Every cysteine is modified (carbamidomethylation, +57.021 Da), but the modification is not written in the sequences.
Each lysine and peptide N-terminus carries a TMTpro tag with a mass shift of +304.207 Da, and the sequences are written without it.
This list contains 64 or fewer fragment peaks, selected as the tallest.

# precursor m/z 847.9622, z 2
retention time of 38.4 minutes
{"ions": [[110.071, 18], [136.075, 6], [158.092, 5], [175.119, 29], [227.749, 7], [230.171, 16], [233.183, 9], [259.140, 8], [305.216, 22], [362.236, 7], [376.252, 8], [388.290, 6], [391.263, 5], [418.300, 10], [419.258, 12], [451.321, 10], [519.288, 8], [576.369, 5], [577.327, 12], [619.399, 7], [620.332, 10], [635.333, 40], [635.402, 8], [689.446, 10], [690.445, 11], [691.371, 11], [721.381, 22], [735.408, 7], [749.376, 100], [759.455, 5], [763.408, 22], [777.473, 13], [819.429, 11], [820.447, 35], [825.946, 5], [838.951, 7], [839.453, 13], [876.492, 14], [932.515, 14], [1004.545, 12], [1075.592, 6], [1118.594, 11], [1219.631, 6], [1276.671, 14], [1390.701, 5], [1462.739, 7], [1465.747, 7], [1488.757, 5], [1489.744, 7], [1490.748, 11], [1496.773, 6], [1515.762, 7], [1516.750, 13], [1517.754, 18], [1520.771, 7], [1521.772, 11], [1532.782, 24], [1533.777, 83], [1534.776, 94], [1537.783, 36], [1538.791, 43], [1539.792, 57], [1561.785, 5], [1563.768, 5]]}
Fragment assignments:
y1	175.119
y5	519.288
y6	620.332
y7	691.371
y8	819.429
y9	932.515
y10	1118.594
y11	1219.631
y12	1276.671
b1	419.258
b3	577.327
b4	763.408
b5	876.492
b6	1004.545
b7	1075.592
y1-NH3	158.092
y2-NH3	259.140
a1	391.263
a4	735.408
precursor-H2O^2+	838.951
precursor-NH3^2+	839.453
intact tag	305.216
Top candidate: NGTWLQATAATTR
P(correct): 0.99
Close rivals: none in contention
Molecular formula: C67[13C]7H120N20[15N]2O23
Calculated mass: 1693.9072 Da
Share of listed intensity explained: 24%
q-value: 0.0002
Source protein: Diphthine methyltransferase (DPH7, Q9BTV6)
Taxon: Homo sapiens
Observed mass: 1693.910 Da
Order taken from the database: A9-T12

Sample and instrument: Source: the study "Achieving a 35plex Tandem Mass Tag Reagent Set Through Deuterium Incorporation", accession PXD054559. Sample species: Homo sapiens. Sample details: material: cells. The digestion used trypsin. The technique used to fragment the peptides was HCD.